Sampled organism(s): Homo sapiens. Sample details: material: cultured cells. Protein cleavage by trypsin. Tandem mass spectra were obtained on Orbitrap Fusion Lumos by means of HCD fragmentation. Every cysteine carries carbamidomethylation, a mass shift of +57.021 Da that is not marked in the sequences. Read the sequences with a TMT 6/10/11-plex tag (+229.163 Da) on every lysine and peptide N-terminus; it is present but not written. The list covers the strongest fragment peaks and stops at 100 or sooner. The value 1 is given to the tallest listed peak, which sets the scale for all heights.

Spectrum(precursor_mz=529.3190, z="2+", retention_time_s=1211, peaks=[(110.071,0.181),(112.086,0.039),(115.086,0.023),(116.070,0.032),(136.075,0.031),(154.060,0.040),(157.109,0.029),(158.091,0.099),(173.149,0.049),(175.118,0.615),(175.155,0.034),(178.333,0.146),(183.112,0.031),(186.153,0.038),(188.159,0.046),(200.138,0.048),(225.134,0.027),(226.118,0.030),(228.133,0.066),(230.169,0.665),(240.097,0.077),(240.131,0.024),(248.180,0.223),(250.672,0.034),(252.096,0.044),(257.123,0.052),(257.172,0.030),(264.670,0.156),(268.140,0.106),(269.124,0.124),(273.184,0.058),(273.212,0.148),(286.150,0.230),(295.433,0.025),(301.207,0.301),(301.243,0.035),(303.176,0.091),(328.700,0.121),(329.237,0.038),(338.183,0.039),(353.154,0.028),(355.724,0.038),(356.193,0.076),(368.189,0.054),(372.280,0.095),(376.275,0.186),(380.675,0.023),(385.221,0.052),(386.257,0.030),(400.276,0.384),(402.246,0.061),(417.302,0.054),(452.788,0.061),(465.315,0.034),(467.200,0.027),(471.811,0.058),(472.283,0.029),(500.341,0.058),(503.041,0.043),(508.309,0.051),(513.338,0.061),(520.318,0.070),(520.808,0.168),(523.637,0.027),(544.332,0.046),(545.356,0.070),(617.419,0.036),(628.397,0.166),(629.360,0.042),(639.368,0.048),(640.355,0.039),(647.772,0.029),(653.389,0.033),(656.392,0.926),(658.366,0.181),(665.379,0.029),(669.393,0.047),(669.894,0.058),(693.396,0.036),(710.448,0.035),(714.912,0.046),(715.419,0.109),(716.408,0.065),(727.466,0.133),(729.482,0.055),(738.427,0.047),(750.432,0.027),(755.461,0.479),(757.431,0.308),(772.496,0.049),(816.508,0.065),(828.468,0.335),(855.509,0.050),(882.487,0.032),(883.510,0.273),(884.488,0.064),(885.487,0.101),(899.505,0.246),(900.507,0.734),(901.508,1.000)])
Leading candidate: AVQQVQR, probability 95%
Formula: C42[13C]4H81N14[15N]O13; Monoisotopic mass: 1056.6243 Da; Precursor mass error: -0.8 ppm; Share of listed intensity explained: 45%; Observed mass: 1056.623 Da; Residues the ladder does not order: none
Peak identities: immonium R-NH3 = 112.086 | y(1)-H2O = 157.109 | y(1)-NH3 = 158.091 | y(1) = 175.118 | whole tag = 230.169 | a(1) = 273.212 | y(2)-NH3 = 286.150 | b(1) = 301.207 | y(2) = 303.176 | int VQQ = 356.193 | a(2) = 372.280 | y(3)-NH3 = 385.221 | b(2) = 400.276 | y(3) = 402.246 | a(3) = 500.341 | precursor-H2O 2+ = 520.318 | precursor-NH3 2+ = 520.808 | a(4) = 628.397 | b(4)-NH3 = 639.368 | b(4) = 656.392 | y(5) = 658.366 | a(5) = 727.466 | b(5)-NH3 = 738.427 | b(5) = 755.461 | y(6) = 757.431